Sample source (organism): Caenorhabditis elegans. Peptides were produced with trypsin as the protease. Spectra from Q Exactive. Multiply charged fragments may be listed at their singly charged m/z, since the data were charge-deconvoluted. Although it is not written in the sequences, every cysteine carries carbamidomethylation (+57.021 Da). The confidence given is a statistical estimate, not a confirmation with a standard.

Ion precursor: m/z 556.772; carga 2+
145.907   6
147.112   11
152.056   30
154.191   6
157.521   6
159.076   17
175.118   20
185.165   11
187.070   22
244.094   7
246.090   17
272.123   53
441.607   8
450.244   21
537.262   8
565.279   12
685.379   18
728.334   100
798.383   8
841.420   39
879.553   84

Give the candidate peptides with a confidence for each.
GDVIYDQFR
Chance of being right: 99%
Next best: none in contention

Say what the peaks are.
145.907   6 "?"
147.112   11 "?"
152.056   30 "?"
154.191   6 "?"
157.521   6 "?"
159.076   17 "?"
175.118   20 "y1"
185.165   11 "?"
187.070   22 "?"
244.094   7 "internal DQ"
246.090   17 "?"
272.123   53 "b3"
441.607   8 "?"
450.244   21 "y3"
537.262   8 "?"
565.279   12 "?"
685.379   18 "?"
728.334   100 "y5"
798.383   8 "?"
841.420   39 "y6"
879.553   84 "?"

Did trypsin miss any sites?
None.

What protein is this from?
Valine--tRNA ligase (glp-4, Q9U1Q4), residues 207 to 215.

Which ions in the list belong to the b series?
b3.